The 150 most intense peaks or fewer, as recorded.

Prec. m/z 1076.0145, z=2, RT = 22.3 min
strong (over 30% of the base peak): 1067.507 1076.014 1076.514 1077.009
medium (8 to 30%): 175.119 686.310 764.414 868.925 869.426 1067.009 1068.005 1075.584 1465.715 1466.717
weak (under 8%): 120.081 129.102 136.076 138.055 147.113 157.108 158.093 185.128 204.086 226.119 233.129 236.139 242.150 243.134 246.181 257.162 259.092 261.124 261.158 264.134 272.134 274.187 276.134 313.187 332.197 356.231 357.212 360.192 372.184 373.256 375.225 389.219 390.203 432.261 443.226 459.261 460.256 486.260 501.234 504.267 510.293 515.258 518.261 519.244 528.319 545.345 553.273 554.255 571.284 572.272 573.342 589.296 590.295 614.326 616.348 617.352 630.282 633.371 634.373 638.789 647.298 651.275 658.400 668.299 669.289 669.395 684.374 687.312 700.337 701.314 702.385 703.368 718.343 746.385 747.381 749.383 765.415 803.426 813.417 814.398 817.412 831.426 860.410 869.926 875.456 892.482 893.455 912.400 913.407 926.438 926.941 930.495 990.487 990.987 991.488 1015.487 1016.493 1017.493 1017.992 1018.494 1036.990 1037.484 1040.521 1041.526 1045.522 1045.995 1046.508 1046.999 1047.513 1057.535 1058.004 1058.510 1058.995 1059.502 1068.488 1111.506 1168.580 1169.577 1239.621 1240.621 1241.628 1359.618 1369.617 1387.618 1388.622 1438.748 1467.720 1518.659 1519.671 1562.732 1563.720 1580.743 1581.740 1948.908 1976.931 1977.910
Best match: [Acetyl]-EKDRDPEAQFEMPYVVR
Confidence in the match: strong
Modified residues: acetylation on the N-terminus
Theoretical neutral mass: 2150.0103 Da
Precursor mass error: +1.9 ppm
Backbone bonds with an ion: 14 of 16
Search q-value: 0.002
From protein: Protein arginine N-methyltransferase 5 (PRMT5, O14744)
Species: Homo sapiens
Precursor neutral mass: 2150.014 Da
Residues the ladder does not order: P6-E7, P13-Y14
Fragment ions: p++ 13C (1076.51), p++ (1076.01), p++ 13C2 (1077.01), p-H2O++ 13C (1067.51), p-H2O++ (1067.01), b5 (686.31), p-H2O++ 13C2 (1068.01), y12 (1465.72), y1 (175.12), y14++ (868.93), y12 13C (1466.72), y14++ 13C (869.43), y6 (764.41), y16++ (990.49), y16++ 13C (990.99), b5 13C (687.31), y14++ 13C2 (869.93), y10 (1239.62), b4 (571.28), y5 (633.37), b11 (1387.62), b5-H2O (668.30), y12 13C2 (1467.72), b7 (912.40), y10 13C (1240.62), y13 (1580.74), y6 13C (765.42), PY internal (261.12), PYV internal (360.19), b5-NH3 (669.29), y8 (1040.52), y5-NH3 (616.35), b12 (1518.66), b11 13C (1388.62), DR internal (272.13), y16++ 13C2 (991.49), y13 13C (1581.74), b12 13C (1519.67), y9 (1168.58), y2 (274.19), y15++ (926.44), y7 (893.46), y1-NH3 (158.09), y13-NH3 (1563.72), b7 13C (913.41), immonium Y (136.08), b4-H2O (553.27), PY-CO internal (233.13), y2-NH3 (257.16), y15++ 13C (926.94), QF internal (276.13), immonium F (120.08), y13-H2O (1562.73), y14-NH3++ (860.41), y5 13C (634.37), KDRD internal (515.26), y8 13C (1041.53), y1-H2O (157.11), y9 13C (1169.58), b4-NH3 (554.26), y3-NH3 (356.23), y3 (373.26), a11 (1359.62), y6-NH3 (747.38), y10 13C2 (1241.63), b9 (1111.51), PYVV internal (459.26)

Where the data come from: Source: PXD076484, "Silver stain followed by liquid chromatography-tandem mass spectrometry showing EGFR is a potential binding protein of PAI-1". The origin of the sample is Homo sapiens. Digestion enzyme: trypsin. Mass spectrometer Q Exactive Plus, fragmentation HCD.